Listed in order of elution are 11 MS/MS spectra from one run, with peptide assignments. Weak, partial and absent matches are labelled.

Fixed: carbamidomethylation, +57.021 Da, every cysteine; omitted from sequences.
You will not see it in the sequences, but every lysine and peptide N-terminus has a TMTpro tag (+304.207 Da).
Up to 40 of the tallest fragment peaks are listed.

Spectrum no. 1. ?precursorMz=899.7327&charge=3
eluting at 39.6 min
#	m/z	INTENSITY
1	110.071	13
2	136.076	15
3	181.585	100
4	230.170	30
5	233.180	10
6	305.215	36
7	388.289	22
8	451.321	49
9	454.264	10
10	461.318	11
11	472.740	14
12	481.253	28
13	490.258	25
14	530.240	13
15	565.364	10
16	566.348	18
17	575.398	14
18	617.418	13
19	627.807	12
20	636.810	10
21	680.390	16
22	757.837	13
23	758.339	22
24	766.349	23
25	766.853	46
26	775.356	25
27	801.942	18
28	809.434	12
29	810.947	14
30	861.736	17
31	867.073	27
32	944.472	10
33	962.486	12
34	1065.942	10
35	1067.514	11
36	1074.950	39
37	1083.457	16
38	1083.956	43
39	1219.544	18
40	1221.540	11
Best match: RRS(ph)CDYEYDEEENDK at M+1, probability 0.95
Matched intensity: 34% | Organism: Plasmodium falciparum
Fragment annotation: {"immonium Y": 136.08, "tag ion": 305.22, "y1+": 451.32, "b1+": 461.32, "b5-H3PO4++": 481.25, "b5++": 530.24, "y2+": 566.35, "b2+": 617.42, "y3+": 680.39, "b9-H3PO4++": 766.35, "b9-H3PO4++ isotope": 766.85, "y4+": 809.43, "y6+": 1067.51}

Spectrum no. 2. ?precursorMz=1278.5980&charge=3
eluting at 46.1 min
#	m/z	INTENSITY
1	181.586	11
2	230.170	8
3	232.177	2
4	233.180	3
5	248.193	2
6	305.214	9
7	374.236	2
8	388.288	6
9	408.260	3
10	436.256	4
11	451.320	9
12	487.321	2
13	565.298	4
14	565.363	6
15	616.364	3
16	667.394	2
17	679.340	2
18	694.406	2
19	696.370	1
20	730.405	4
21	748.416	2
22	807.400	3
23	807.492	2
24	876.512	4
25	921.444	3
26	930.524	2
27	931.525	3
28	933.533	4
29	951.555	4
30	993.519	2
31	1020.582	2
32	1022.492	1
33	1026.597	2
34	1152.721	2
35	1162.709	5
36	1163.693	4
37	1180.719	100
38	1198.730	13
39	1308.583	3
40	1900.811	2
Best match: MENQNTGNDVNSGNSENAEKS(ph)EQSEK at M+1, probability 0.65; or MENQNTGNDVNSGNS(ph)ENAEKSEQSEK at M+1, probability 0.10; or MENQNTGNDVNS(ph)GNSENAEKSEQSEK at M+1, probability 0.10
Too few site-determining ions to place the modification firmly.
Organism: Plasmodium falciparum
Fragment annotation for the first candidate: {"tag ion": 305.21, "a1+": 408.26, "b1+": 436.26, "y1+": 451.32, "b2+": 565.30, "y3+": 667.39, "b3+": 679.34, "b4+": 807.40, "b5+": 921.44, "y6-H3PO4+": 993.52, "b6+": 1022.49, "b9+": 1308.58}

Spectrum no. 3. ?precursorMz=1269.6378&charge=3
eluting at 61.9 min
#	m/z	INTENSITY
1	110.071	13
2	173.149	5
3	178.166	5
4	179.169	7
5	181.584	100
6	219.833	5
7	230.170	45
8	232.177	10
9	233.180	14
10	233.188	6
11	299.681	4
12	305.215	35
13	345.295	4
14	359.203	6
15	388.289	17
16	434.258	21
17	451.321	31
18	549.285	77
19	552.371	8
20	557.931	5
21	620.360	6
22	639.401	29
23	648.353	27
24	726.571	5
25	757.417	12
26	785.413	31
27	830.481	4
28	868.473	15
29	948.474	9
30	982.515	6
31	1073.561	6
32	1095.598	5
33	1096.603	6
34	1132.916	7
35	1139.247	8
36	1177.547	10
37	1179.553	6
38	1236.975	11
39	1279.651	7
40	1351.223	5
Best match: EDVHYNDEEEKKS(ph)DLNNDSTK at M+1, probability 0.99
Matched intensity: 55% | Organism: Plasmodium falciparum
Fragment annotation: {"immonium H": 110.07, "tag ion": 305.22, "b1+": 434.26, "y1+": 451.32, "b2+": 549.29, "y2+": 552.37, "a3+": 620.36, "y3+": 639.40, "b3+": 648.35, "a4+": 757.42, "b4+": 785.41, "y5+": 868.47, "b5+": 948.47, "y6+": 982.52, "y7+": 1095.60, "y7+ isotope": 1096.60, "b7+": 1177.55, "y9-H3PO4+": 1279.65}

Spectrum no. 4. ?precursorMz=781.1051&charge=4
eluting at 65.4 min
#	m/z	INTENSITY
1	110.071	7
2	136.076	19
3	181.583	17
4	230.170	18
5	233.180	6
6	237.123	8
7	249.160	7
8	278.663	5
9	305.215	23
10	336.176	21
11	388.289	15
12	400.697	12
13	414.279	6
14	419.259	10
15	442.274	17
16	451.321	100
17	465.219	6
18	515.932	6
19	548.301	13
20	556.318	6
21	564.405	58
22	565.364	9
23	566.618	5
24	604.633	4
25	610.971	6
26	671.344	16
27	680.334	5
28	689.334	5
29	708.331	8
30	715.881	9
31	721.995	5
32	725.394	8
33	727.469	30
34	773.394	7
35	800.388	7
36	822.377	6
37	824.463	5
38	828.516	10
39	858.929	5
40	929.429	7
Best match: HNDEES(ph)KDS(ph)TNS(ph)TTYIK, probability 0.35; or HNDEES(ph)KDST(ph)NS(ph)TTYIK, probability 0.15; or HNDEES(ph)KDS(ph)T(ph)NSTTYIK, probability 0.15; or HNDEES(ph)KDSTNS(ph)T(ph)TYIK, probability 0.10
Too few site-determining ions to place the modification firmly.
Fragment annotation for the first candidate: {"immonium H": 110.07, "immonium Y": 136.08, "b2++": 278.66, "tag ion": 305.22, "b3++": 336.18, "b4++": 400.70, "a1+": 414.28, "b1+": 442.27, "y1+": 451.32, "b5++": 465.22, "b2+": 556.32, "y2+": 564.41, "b3+": 671.34, "b7-H3PO4++": 715.88, "y3+": 727.47, "b8-H3PO4++": 773.39, "b4+": 800.39, "b8++": 822.38, "y4+": 828.52, "b5+": 929.43}

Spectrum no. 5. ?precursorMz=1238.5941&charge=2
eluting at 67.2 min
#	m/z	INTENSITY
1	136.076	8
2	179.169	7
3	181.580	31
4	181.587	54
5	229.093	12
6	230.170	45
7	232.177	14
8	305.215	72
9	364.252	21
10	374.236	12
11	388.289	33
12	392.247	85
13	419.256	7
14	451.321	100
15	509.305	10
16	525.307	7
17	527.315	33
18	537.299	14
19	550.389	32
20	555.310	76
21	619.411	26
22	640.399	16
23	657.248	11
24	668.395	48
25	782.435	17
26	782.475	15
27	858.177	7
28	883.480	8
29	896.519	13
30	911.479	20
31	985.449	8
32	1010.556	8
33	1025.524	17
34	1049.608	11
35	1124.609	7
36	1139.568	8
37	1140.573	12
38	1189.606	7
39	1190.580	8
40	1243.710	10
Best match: SYINENNNNNNYS(ph)VK at M+1, probability 0.98
Matched intensity: 70% | Organism: Plasmodium falciparum
Fragment annotation: {"immonium Y": 136.08, "int NN": 229.09, "tag ion": 305.22, "a1+": 364.25, "b1+": 392.25, "y1+": 451.32, "a2+": 527.32, "b2-H2O+": 537.30, "y2+": 550.39, "b2+": 555.31, "y3-H3PO4+": 619.41, "a3+": 640.40, "b3+": 668.40, "b4+": 782.44, "y4-H3PO4+": 782.48, "a5+": 883.48, "y5-H3PO4+": 896.52, "b5+": 911.48, "y6-H3PO4+": 1010.56, "b6+": 1025.52, "y7-H3PO4+": 1124.61, "b7+": 1139.57, "b7+ isotope": 1140.57}

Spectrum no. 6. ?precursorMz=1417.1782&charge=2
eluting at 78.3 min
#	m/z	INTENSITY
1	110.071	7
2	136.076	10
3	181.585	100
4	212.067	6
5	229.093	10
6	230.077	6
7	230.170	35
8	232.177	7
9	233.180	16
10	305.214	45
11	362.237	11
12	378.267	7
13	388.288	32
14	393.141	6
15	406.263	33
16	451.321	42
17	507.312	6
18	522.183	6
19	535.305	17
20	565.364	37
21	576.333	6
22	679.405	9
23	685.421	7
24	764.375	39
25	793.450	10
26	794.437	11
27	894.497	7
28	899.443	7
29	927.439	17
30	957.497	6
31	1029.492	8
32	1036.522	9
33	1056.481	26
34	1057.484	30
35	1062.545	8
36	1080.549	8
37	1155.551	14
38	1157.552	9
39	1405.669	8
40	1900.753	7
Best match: TENDYEVVNYDEYTNNNK at M+1, probability 0.98
Matched intensity: 56% | Organism: Plasmodium falciparum
Fragment annotation: {"immonium Y": 136.08, "int NN": 229.09, "int ND": 230.08, "tag ion": 305.21, "a1+": 378.27, "int NDY": 393.14, "b1+": 406.26, "y1+": 451.32, "a2+": 507.31, "int ENDY": 522.18, "b2+": 535.31, "y2+": 565.36, "y3+": 679.41, "b4+": 764.38, "y4+": 793.45, "y5+": 894.50, "a5+": 899.44, "b5+": 927.44, "b6+": 1056.48, "b6+ isotope": 1057.48, "b7+": 1155.55}

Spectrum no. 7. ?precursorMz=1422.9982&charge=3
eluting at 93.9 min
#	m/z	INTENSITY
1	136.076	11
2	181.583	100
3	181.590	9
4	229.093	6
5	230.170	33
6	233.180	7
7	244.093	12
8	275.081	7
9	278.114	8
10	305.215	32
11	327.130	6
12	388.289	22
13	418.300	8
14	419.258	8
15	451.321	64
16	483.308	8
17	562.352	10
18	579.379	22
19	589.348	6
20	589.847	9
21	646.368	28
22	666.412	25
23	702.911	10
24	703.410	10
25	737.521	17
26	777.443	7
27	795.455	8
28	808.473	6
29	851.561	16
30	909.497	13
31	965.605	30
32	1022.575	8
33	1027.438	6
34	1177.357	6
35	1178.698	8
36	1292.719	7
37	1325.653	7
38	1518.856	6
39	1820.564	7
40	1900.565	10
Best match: KNNPDNINECNNYDYNEIS(ph)EDLNESQK at M+1, probability 0.75; or KNNPDNINECNNY(ph)DYNEISEDLNESQK at M+1, probability 0.15; or KNNPDNINECNNYDY(ph)NEISEDLNESQK at M+1, probability 0.10
Too few site-determining ions to place the modification firmly.
Organism: Plasmodium falciparum
Fragment annotation for the first candidate: {"immonium Y": 136.08, "int NN": 229.09, "int NE": 244.09, "int CN": 275.08, "int NY": 278.11, "tag ion": 305.22, "int NPD": 327.13, "y1+": 451.32, "b3++": 483.31, "y2-NH3+": 562.35, "y2+": 579.38, "b5++": 589.35, "b5++ isotope": 589.85, "b6++": 646.37, "y3+": 666.41, "b7++": 702.91, "b7++ isotope": 703.41, "b1+": 737.52, "y4-H2O+": 777.44, "y4+": 795.46, "b2+": 851.56, "y5+": 909.50, "b3+": 965.61, "y6+": 1022.58, "b8+": 1518.86}

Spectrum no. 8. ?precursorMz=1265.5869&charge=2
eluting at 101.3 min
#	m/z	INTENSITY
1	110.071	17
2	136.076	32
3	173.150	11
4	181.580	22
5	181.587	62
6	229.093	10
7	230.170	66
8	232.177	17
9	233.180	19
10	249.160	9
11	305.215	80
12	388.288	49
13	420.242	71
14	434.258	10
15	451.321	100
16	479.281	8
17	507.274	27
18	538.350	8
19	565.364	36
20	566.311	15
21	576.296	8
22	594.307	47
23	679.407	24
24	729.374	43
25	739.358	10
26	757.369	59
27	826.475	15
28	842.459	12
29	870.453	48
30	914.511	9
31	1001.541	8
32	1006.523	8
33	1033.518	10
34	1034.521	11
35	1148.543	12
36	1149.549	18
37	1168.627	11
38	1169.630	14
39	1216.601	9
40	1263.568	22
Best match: DSSYLYDDVSSS(ph)FNNK at M+1, probability 0.35; or DSSYLYDDVS(ph)SSFNNK at M+1, probability 0.30; or DSSYLYDDVSS(ph)SFNNK at M+1, probability 0.30
Too few site-determining ions to place the modification firmly.
Organism: Plasmodium falciparum
Fragment annotation for the first candidate: {"immonium Y": 136.08, "int NN": 229.09, "tag ion": 305.22, "b1+": 420.24, "y1+": 451.32, "a2+": 479.28, "b2+": 507.27, "y2+": 565.36, "a3+": 566.31, "b3-H2O+": 576.30, "b3+": 594.31, "y3+": 679.41, "a4+": 729.37, "b4-H2O+": 739.36, "b4+": 757.37, "y4+": 826.48, "a5+": 842.46, "b5+": 870.45, "b6+": 1033.52, "b6+ isotope": 1034.52, "b7+": 1148.54, "b7+ isotope": 1149.55, "y8-H3PO4+": 1168.63, "y8-H3PO4+ isotope": 1169.63, "b8+": 1263.57}

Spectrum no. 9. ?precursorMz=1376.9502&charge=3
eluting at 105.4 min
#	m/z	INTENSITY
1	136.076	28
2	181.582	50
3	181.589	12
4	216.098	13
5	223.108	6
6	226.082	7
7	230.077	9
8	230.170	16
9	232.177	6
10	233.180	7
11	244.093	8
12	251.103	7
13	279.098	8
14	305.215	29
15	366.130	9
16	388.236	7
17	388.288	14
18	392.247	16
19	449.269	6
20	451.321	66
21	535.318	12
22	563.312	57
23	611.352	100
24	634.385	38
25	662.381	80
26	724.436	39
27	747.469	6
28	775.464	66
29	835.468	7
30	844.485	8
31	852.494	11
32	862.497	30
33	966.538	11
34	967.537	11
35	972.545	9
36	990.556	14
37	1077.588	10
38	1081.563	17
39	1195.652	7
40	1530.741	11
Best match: SGNVLSQSS(ph)SYDYITNSDGNDNDDIDNQICK at M+2, probability 0.30; or SGNVLSQSSS(ph)YDYITNSDGNDNDDIDNQICK at M+2, probability 0.25; or SGNVLSQSSSYDYITNS(ph)DGNDNDDIDNQICK at M+2, probability 0.10; or SGNVLSQSSSYDYIT(ph)NSDGNDNDDIDNQICK at M+2, probability 0.05
Too few site-determining ions to place the modification firmly.
Fragment annotation for the first candidate: {"immonium Y": 136.08, "int SQ": 216.10, "int SY-CO": 223.11, "int ND": 230.08, "int SY": 251.10, "int YD": 279.10, "tag ion": 305.22, "int SYD": 366.13, "b1+": 392.25, "b2+": 449.27, "y1+": 451.32, "a3+": 535.32, "b3+": 563.31, "y2+": 611.35, "a4+": 634.39, "b4+": 662.38, "y3+": 724.44, "a5+": 747.47, "b5+": 775.46, "y4-NH3+": 835.47, "b6-H2O+": 844.49, "y4+": 852.49, "b6+": 862.50, "y5+": 966.54, "y5+ isotope": 967.54, "b7-H2O+": 972.55, "b7+": 990.56, "b8+": 1077.59, "y6+": 1081.56}

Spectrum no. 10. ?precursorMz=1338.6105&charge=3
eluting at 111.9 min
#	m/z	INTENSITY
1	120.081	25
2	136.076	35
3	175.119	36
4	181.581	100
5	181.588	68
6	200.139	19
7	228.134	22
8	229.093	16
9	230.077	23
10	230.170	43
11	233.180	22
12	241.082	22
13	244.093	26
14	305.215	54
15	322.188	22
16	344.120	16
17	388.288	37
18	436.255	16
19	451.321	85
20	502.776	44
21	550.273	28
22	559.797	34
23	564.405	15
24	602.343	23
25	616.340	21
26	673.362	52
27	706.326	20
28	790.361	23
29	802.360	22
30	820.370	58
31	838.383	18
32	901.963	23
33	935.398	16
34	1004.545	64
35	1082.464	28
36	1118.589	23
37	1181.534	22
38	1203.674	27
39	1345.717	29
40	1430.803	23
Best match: SRNINDNININNDNFEINEADVFDNSS(ph)NNFR at M+1, probability 0.50; or SRNINDNININNDNFEINEADVFDNS(ph)SNNFR at M+1, probability 0.30
Too few site-determining ions to place the modification firmly.
Fragment annotation for the first candidate: {"immonium F": 120.08, "y1+": 175.12, "int NI-CO": 200.14, "int NI": 228.13, "int NN": 229.09, "int ND": 230.08, "int NE": 244.09, "tag ion": 305.22, "y2+": 322.19, "int NDN": 344.12, "b5-H2O++": 436.26, "b6++": 502.78, "y4+": 550.27, "b7++": 559.80, "b8++": 616.34, "b9++": 673.36, "y6-H3PO4+": 706.33, "y7-H3PO4+": 820.37, "y8-H3PO4+": 935.40, "b6+": 1004.55, "y9-H3PO4+": 1082.46, "b7+": 1118.59, "y10-H3PO4+": 1181.53, "b9+": 1345.72}

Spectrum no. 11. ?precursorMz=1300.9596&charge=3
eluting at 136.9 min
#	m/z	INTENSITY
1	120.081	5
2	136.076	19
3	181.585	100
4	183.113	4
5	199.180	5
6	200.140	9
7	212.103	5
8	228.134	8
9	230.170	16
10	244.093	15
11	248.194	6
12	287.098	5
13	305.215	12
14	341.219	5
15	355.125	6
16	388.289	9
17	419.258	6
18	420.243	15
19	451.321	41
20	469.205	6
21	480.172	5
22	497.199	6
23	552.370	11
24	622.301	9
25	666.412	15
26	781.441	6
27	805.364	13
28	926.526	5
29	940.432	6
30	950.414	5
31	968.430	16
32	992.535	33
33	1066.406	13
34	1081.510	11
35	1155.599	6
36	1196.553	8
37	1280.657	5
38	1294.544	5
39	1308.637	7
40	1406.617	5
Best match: DSDS(ph)NYINLINNGNILIDQENYPNDNTK at M+2, probability 0.50; or DSDS(ph)NYINLINN(deam)GNILIDQENYPNDNTK at M+1, probability 0.25
The extra dalton could be deamidation or an isotope peak.
Fragment annotation for the first candidate: {"immonium Y": 136.08, "int IN-CO": 200.14, "int PN": 212.10, "int IN": 228.13, "int DQ": 244.09, "tag ion": 305.22, "int INL": 341.22, "b1+": 420.24, "y1+": 451.32, "y2+": 552.37, "b3+": 622.30, "y3+": 666.41, "y4+": 781.44, "b5-H3PO4+": 805.36, "b6-H3PO4+": 968.43, "y6+": 992.54, "b6+": 1066.41, "b7-H3PO4+": 1081.51, "y7+": 1155.60, "b9-H3PO4+": 1308.64, "b9+": 1406.62}

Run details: Sample: Plasmodium falciparum 3D7. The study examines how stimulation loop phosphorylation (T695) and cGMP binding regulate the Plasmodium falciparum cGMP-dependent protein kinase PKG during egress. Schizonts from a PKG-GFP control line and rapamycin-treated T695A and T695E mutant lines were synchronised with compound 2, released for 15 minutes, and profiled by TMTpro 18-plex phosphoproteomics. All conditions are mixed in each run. Digestion: trypsin. The spectra come from Orbitrap Eclipse, and fragmentation was by HCD.